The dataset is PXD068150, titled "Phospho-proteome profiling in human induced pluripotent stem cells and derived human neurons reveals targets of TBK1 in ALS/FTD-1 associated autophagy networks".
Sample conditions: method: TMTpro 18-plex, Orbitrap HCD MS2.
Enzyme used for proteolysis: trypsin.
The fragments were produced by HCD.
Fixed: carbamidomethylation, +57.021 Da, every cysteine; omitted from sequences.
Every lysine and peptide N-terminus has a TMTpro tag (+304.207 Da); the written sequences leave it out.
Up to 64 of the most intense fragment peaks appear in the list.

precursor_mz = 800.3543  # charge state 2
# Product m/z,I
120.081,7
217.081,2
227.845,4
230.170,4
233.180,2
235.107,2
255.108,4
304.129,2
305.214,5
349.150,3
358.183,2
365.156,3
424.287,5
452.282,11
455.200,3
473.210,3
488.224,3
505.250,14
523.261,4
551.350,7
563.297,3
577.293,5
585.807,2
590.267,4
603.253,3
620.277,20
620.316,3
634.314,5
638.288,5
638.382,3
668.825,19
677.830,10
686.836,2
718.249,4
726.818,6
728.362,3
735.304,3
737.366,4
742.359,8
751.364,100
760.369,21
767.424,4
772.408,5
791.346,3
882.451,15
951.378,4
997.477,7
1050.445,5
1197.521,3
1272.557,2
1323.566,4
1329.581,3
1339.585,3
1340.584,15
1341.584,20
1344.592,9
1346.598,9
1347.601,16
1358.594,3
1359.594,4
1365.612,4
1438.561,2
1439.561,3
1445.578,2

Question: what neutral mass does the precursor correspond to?
M = (m/z − 1.00728) × 2 = 1598.694 Da.

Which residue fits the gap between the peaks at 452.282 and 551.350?
The step is 99.068; valine (V) has residue mass 99.068 and matches it.

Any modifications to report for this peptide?
Yes, it carries phosphorylation on S9.

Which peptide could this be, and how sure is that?
FVSEDDRNS[Phospho]F
Confidence: confident
Other possibilities: none

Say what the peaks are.
| m/z | ion |
|---|---|
| 718.25 | y5 |
| 452.28 | b1 |
| 551.35 | b2 |
| 638.38 | b3 |
| 767.42 | b4 |
| 882.45 | b5 |
| 997.48 | b6 |
| 577.29 | b7^2+ |
| 634.31 | b8^2+ |
| 235.11 | y2-H3PO4 |
| 349.15 | y3-H3PO4 |
| 505.25 | y4-H3PO4 |
| 620.28 | y5-H3PO4 |
| 735.30 | y6-H3PO4 |
| 951.38 | y8-H3PO4 |
| 1050.45 | y9-H3PO4 |
| 668.83 | b9-H3PO4^2+ |
| 424.29 | a1 |
| 751.36 | precursor-H3PO4^2+ |
| 791.35 | precursor-H2O^2+ |
| 217.08 | internal SE |
| 120.08 | immonium F |
| 305.21 | cleaved tag |